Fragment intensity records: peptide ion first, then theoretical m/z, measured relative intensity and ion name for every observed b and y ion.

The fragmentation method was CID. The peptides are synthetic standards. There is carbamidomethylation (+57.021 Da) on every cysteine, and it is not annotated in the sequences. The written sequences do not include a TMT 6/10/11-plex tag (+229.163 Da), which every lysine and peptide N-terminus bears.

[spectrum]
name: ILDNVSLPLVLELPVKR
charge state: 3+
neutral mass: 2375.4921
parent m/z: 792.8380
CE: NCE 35
Product m/z | I | label
:--- | :--- | :---
316.226 | 20 | y3²⁺
343.254 | 190 | b1
364.753 | 40 | y4²⁺
421.295 | 400 | y5²⁺
456.338 | 140 | b2
485.816 | 40 | y6²⁺
532.377 | 40 | y2
542.358 | 70 | y7²⁺
571.365 | 689 | b3
591.892 | 70 | y8²⁺
631.445 | 140 | y3
648.434 | 30 | y9²⁺
685.408 | 210 | b4
696.961 | 509 | y10²⁺
728.498 | 500 | y4
753.503 | 140 | y11²⁺
784.477 | 130 | b5
797.019 | 50 | y12²⁺
841.582 | 180 | y5
846.553 | 100 | y13²⁺
871.509 | 170 | b6
903.574 | 999 | y14²⁺
961.088 | 150 | y15²⁺
970.625 | 190 | y6
984.593 | 480 | b7
1017.630 | 460 | y16²⁺
1081.646 | 20 | b8
1083.709 | 240 | y7
1101.698 | 180 | b16²⁺
1182.777 | 90 | y8
1194.729 | 70 | b9
1293.798 | 50 | b10
1295.861 | 30 | y9
1392.914 | 270 | y10
1406.882 | 10 | b11
1505.998 | 10 | y11
1535.925 | 100 | b12
1593.030 | 30 | y12
1649.009 | 40 | b13

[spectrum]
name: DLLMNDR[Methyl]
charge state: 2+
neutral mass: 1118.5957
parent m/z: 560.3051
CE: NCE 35
Product m/z | I | label
:--- | :--- | :---
189.135 | 380 | y1
304.162 | 20 | y2
345.197 | 320 | b1
418.204 | 20 | y3
458.281 | 190 | b2
549.245 | 70 | y4
571.365 | 230 | b3
662.329 | 110 | y5
702.406 | 200 | b4
775.413 | 300 | y6
816.449 | 110 | b5
931.476 | 999 | b6

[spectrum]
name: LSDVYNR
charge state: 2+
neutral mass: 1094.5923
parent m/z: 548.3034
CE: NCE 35
Product m/z | I | label
:--- | :--- | :---
175.119 | 400 | y1
276.150 | 20 | y4²⁺
289.162 | 110 | y2
343.254 | 430 | b1
377.180 | 60 | y6²⁺
430.286 | 290 | b2
452.225 | 140 | y3
545.313 | 999 | b3
551.294 | 60 | y4
644.382 | 629 | b4
666.321 | 80 | y5
753.353 | 410 | y6
807.445 | 500 | b5
921.488 | 490 | b6

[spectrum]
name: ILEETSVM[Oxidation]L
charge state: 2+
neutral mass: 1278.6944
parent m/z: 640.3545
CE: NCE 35
Product m/z | I | label
:--- | :--- | :---
279.137 | 480 | y2
378.206 | 58 | y3
456.338 | 19 | b2
465.238 | 38 | y4
566.285 | 192 | y5
585.381 | 38 | b3
714.424 | 58 | b4
815.471 | 115 | b5
902.503 | 134 | b6
1001.572 | 999 | b7
1148.607 | 19 | b8

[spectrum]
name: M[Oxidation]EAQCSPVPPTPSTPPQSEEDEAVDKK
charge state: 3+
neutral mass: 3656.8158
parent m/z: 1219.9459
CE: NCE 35
Product m/z | I | label
:--- | :--- | :---
367.270 | 30 | y2²⁺
574.358 | 30 | y6²⁺
705.344 | 10 | b4
733.534 | 100 | y2
848.561 | 30 | y3
865.375 | 20 | b5
916.986 | 20 | y12²⁺
947.629 | 20 | y4
952.407 | 50 | b6
965.512 | 350 | y13²⁺
1016.036 | 50 | y14²⁺
1018.666 | 20 | y5
1049.459 | 10 | b7
1059.552 | 10 | y15²⁺
1108.078 | 280 | y16²⁺
1147.709 | 60 | y6
1148.528 | 420 | b8
1158.602 | 30 | y17²⁺
1255.655 | 999 | y19²⁺
1262.736 | 10 | y7
1353.716 | 40 | y21²⁺
1391.778 | 10 | y8
1397.232 | 20 | y22²⁺
1443.681 | 50 | b11
1477.247 | 10 | y23²⁺
1607.853 | 10 | y10
1728.813 | 30 | b14
1832.964 | 10 | y12
1930.017 | 50 | y13

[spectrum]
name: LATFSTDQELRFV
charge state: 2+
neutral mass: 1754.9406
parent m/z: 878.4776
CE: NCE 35
Product m/z | I | label
:--- | :--- | :---
343.254 | 250 | b1
414.291 | 190 | b2
421.256 | 30 | y3
515.339 | 150 | b3
534.340 | 340 | y4
547.777 | 20 | y9²⁺
662.407 | 180 | b4
663.382 | 70 | y5
707.354 | 10 | y12²⁺
746.404 | 519 | b11²⁺
749.440 | 110 | b5
791.441 | 899 | y6
819.938 | 240 | b12²⁺
850.487 | 130 | b6
906.468 | 60 | y7
965.514 | 999 | b7
1007.516 | 80 | y8
1093.573 | 100 | b8
1094.548 | 200 | y9
1222.615 | 330 | b9
1241.616 | 160 | y10
1335.699 | 60 | b10
1342.664 | 190 | y11
1413.701 | 300 | y12